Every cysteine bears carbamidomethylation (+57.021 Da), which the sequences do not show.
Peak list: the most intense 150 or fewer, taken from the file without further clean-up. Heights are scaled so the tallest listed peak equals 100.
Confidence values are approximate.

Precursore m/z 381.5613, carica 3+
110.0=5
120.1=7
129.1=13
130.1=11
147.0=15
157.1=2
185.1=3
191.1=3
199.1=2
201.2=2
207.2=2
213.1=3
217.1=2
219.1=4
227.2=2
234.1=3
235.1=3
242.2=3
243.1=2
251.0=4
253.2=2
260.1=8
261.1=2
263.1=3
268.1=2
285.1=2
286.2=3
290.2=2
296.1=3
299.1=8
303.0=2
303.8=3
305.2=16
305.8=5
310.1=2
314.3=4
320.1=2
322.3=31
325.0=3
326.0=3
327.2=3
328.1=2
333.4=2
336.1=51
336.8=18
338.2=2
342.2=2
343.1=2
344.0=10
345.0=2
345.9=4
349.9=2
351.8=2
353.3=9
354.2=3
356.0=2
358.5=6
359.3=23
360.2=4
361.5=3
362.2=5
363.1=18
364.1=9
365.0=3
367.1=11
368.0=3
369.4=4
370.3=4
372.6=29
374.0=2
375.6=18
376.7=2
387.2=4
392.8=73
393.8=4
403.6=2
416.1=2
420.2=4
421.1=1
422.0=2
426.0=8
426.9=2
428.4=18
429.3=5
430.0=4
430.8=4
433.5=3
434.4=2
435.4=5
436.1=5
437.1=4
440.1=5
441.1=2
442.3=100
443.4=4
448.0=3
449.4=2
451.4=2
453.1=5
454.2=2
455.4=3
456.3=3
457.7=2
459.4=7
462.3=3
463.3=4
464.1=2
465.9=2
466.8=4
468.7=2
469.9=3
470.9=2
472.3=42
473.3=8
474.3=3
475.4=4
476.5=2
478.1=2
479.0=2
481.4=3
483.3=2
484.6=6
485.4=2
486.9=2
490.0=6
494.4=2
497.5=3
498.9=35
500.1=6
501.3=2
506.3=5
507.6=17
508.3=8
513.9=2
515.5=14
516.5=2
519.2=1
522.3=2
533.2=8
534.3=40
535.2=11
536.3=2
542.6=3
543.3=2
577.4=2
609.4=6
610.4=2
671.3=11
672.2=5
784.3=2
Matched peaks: 147.0 = y1, 260.1 = y2, 359.3 = y3, 472.3 = y4, 609.4 = y5, 305.2 = y5++, 286.2 = b2, 387.2 = b3, 534.3 = b4, 671.3 = b5, 336.1 = b5++, 784.3 = b6, 392.8 = b6++, 442.3 = b7++, 498.9 = b8++, 129.1 = a1 or y1-H2O, 375.6 = precursor-H2O+++, 110.0 = imm. H, 120.1 = imm. F, 360.2 = y3 isotope, 473.3 = y4 isotope, 535.2 = b4 isotope, 610.4 = y5 isotope, 672.2 = b5 isotope
ID: RETFHLVLK
ID confidence: 0.99
Other contenders: none
Mods: none
Calculated mass: 1141.6608 Da
Precursor mass error: +1.1 ppm
Intensity explained: 48%
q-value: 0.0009
Observed mass: 1141.662 Da
Residues whose order the peaks leave open: R1-E2

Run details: Experimental condition: run type: standard; material: synthetic tryptic peptide pool. Spectra were recorded on Orbitrap Fusion ETD using CID fragmentation. Low-resolution MS/MS; allow 0.5 m/z on fragment masses. Source: synthetic peptides.